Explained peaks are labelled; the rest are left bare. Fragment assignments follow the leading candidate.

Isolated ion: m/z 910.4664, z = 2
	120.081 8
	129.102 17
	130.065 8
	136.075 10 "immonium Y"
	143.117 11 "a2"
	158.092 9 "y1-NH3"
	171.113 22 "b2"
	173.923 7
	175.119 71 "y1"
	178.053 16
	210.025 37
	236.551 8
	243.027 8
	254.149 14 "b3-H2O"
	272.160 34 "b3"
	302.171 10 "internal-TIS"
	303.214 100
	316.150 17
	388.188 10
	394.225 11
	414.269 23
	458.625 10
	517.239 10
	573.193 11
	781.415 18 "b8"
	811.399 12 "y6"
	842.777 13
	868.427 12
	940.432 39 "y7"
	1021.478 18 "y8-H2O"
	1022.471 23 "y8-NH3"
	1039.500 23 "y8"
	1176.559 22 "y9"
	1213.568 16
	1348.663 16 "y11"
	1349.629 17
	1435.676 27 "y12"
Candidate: GITISTAHVEYETKN(deam)R, confident, 98%
Precursor error: +3.9 ppm
Intensity explained: 51%
Bonds covered: 9 of 15
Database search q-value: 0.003
Precursor neutral mass: 1818.918 Da
Order not shown by the fragments: G1-I2, T6-A7, Y11-N15

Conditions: The digest was prepared with trypsin. Measurements were performed with Q Exactive as the instrument.